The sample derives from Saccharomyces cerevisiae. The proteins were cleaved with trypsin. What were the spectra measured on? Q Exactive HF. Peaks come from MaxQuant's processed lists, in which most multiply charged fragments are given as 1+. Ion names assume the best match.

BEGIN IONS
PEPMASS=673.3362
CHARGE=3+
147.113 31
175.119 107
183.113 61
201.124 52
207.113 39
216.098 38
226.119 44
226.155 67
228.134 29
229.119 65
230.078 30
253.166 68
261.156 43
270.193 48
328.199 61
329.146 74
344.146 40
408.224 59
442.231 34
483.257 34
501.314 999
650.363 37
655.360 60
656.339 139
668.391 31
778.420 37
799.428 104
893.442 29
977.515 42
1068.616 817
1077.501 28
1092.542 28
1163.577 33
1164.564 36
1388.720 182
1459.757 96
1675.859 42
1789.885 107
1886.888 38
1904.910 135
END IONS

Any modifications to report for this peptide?
Yes. Mods: deamidation on N2.

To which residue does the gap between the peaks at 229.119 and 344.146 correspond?
Gap: 115.027 | Match: aspartate (D) | Residue mass: 115.027

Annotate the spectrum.
147.11 [y1], 201.12 [a2], 229.12 [b2], 261.16 [y2], 344.15 [b3], 408.22 [y3], 483.26 [internal PKADA], 650.36 [y5], 778.42 [y6], 977.52 [y8], 1092.54 [y9], 1163.58 [y10], 1388.72 [y12], 1459.76 [y13], 1789.89 [y16], 1886.89 [y17-H2O], 1904.91 [y17]

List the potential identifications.
LN[Deamidated]DSQAPKADAQQNKFNK (95%)

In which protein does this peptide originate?
Immunoglobulin G-binding protein A (spa, P38507, Staphylococcus aureus), residues 85 to 102.

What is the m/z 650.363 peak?
m/z 650.363 = y5; the last 5 residues (NKFNK), charge 1+.